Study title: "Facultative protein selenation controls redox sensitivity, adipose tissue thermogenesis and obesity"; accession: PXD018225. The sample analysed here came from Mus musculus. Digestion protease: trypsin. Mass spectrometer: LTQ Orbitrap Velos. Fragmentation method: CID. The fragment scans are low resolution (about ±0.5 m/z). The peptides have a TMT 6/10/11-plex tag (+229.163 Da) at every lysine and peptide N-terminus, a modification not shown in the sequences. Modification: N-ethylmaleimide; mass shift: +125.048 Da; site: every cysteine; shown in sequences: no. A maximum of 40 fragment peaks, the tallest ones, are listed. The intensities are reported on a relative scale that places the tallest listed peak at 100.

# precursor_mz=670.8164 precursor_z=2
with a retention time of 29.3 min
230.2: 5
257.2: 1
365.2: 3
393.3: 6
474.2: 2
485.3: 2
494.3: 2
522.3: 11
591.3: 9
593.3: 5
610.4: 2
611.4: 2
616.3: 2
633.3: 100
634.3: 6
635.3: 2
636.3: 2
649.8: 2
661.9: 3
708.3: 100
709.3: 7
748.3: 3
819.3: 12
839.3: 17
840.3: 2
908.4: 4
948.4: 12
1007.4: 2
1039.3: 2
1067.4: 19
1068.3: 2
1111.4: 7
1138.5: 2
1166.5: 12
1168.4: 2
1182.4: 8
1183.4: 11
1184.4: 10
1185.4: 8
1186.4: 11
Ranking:
1. YEADMCVR (99%)
PTMs: only the fixed ones | Calculated monoisotopic mass: 1339.6103 Da | Precursor mass error: +5.9 ppm | Explained intensity: 78% | Protein match: 1-acyl-sn-glycerol-3-phosphate acyltransferase gamma (Agpat3, Q9D517) | Residues: 249-256 | Organism: Mus musculus | Observed mass: 1339.618 Da | Residues the ladder does not order: none
Fragment annotation: b4 (708.3), y4 (633.3), b6 (1067.4), b5 (839.3), y7 (948.4), y6 (819.3), b7 (1166.5), b2 (522.3), b4 isotope (709.3), y4 isotope (634.3), b1 (393.3), b3 (593.3), parent-H2O^2+ (661.9), y5 (748.3), a1 (365.2), y3-NH3 (485.3), a7 (1138.5), a2 (494.3), y4-NH3 (616.3), b5 isotope (840.3), b6 isotope (1068.3), y2-NH3 (257.2)